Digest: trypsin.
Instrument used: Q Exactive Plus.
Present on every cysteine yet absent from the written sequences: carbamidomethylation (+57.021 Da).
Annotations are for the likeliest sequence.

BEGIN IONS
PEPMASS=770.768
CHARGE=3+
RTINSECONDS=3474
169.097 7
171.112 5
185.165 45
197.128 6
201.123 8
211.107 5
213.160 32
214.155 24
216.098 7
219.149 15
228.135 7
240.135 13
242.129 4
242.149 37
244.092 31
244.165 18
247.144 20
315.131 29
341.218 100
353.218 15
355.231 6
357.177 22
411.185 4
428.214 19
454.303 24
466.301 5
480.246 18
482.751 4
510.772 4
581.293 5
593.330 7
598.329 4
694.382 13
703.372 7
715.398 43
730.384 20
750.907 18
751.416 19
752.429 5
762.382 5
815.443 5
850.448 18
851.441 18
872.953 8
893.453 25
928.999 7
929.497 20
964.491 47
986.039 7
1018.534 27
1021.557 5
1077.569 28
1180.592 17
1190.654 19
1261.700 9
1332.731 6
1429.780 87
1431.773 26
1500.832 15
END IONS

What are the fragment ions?
480.246 y4; 593.330 y5; 730.384 y6; 893.453 y7; 964.491 y8; 482.751 y8++; 1077.569 y9; 1190.654 y10; 1261.700 y11; 1332.731 y12; 1429.780 y13; 715.398 y13++; 1500.832 y14; 750.907 y14++; 815.443 y15++; 928.999 y17++; 213.160 b2; 341.218 b3; 454.303 b4; 185.165 a2; 169.097 int. AP; 171.112 int. IG; 214.155 int. LQ-CO; 216.098 int. NE-CO; 228.135 int. IN; 240.135 int. APA; 242.149 int. LQ; 244.092 int. NE; 315.131 int. NEA; 353.218 int. PAAL; 355.231 int. LQI; 357.177 int. INE; 428.214 int. INEA; 466.301 int. PAALL

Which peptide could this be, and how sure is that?
* VLQIINEAPAALLAYHIGFEK	firm, 99%

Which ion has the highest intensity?
m/z 341.218, ion b3, the first 3 residues (VLQ), charge 1+.

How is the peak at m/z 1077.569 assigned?
m/z 1077.569 = y9; the last 9 residues (LAYHIGFEK), charge 1+.

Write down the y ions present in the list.
y4, y5, y6, y7, y8, y9, y10, y11, y12, y13, y14, y15 and y17.